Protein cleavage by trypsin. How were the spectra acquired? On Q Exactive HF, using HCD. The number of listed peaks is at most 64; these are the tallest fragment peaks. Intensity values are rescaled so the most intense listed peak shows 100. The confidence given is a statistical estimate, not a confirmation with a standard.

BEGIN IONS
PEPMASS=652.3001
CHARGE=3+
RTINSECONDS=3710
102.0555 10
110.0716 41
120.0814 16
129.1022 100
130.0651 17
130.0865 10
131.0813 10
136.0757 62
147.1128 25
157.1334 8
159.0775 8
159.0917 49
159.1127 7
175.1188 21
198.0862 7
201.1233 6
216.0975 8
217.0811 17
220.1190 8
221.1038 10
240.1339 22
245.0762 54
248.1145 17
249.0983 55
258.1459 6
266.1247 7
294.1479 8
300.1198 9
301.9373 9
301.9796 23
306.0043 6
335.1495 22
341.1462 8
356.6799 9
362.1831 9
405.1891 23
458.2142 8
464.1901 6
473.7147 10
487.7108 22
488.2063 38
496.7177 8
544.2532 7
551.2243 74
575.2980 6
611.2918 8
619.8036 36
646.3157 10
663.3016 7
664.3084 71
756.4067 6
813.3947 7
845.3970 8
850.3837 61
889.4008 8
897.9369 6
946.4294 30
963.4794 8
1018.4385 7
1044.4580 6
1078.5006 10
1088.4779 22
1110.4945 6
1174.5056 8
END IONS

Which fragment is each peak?
102.0555 → E immonium
110.0716 → H immonium
159.0917 → W immonium
175.1188 → y1
201.1233 → int LS
217.0811 → int SE
248.1145 → b2-H2O
249.0983 → b2-NH3
266.1247 → b2
335.1495 → y2
356.6799 → b6-H2O++
362.1831 → b3-NH3
464.1901 → y3
487.7108 → b8-H2O++
488.2063 → b8-NH3++
496.7177 → b8++
544.2532 → b9-H2O++
551.2243 → y4
575.2980 → b5-H2O
664.3084 → y5
813.3947 → y13-CH4SO++
845.3970 → y13++
850.3837 → y6
963.4794 → y7
1078.5006 → y8
1088.4779 → b9-NH3

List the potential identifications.
QHIVDHM(ox)DLWLSEC(cam)R - 0.99

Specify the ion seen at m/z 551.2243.
The signal at m/z 551.2243 is annotated y4: the last 4 residues (SECR), charge 1+.

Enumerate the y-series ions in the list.
y1, y2, y3, y4, y5, y6, y7, y8 and y13.

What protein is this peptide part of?
(thale cress) hypothetical protein (AT9943_LOCUS17657, A0A7G2F3V5), residues 927 to 941 (not unique: other genes encoding it, 4).